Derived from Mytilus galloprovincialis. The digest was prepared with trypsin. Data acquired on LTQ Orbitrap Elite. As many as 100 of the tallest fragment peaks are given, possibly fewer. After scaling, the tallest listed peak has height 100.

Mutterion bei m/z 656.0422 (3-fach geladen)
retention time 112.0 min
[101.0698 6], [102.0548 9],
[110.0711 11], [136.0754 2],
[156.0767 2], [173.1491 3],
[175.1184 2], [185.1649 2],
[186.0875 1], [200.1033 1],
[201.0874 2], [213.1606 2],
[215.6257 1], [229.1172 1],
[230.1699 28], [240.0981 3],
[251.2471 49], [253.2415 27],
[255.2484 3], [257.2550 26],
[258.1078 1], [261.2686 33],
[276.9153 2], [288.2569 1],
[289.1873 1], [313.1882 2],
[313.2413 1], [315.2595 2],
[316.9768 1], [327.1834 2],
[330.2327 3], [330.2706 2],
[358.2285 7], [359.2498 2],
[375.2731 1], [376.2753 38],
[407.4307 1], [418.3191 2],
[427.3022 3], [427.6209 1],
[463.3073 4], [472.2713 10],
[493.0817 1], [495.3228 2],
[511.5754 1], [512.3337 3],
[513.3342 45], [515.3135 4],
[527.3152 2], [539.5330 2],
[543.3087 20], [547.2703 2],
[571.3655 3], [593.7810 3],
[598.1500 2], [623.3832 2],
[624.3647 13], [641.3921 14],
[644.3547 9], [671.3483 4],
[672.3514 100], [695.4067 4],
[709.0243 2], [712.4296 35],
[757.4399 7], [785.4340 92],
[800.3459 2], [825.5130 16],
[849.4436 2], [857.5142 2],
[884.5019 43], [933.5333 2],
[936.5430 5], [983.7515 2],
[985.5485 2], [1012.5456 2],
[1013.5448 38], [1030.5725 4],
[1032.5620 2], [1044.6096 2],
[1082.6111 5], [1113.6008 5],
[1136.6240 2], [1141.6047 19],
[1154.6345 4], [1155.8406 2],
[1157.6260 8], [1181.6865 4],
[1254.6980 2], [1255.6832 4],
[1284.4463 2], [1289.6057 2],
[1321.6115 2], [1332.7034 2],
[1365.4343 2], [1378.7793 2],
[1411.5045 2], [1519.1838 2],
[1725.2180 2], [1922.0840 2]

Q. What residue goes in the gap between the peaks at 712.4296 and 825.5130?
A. Here the gap is 113.0834, a match for leucine or isoleucine (L/I) with its residue mass of 113.0841.

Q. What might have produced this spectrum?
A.
* (tmt)-QNAELVEQLAQHK(tmt), probability 0.99

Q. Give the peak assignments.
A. imm(Q) 101.0698, imm(E) 102.0548, imm(H) 110.0711, LV-CO internal 185.1649, NA internal 186.0875, AQ internal 200.1033, AE internal 201.0874, LV internal 213.1606, VE internal 229.1172, whole tag 230.1699, EQ-H2O internal 240.0981, EQ internal 258.1078, QLA internal 313.1882, a1 330.2327, b1 358.2285, y1-NH3 359.2498, y1 376.2753, b2 472.2713, y2-H2O 495.3228, y2 513.3342, a3 515.3135, b3 543.3087, y3-H2O 623.3832, y3-NH3 624.3647, y3 641.3921, a4 644.3547, b4 672.3514, y4-NH3 695.4067, y4 712.4296, a5 757.4399, b5 785.4340, y5 825.5130, b6 884.5019, y6-NH3 936.5430, a7 985.5485, b7 1013.5448, y7 1082.6111, b8 1141.6047, y8 1181.6865, b9 1254.6980

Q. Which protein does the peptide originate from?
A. NAD(P) transhydrogenase, mitochondrial (MGAL_10B079845, A0A8B6HSX3), residues 148 to 160.

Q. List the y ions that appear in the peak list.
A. y1, y2, y3, y4, y5, y7 and y8.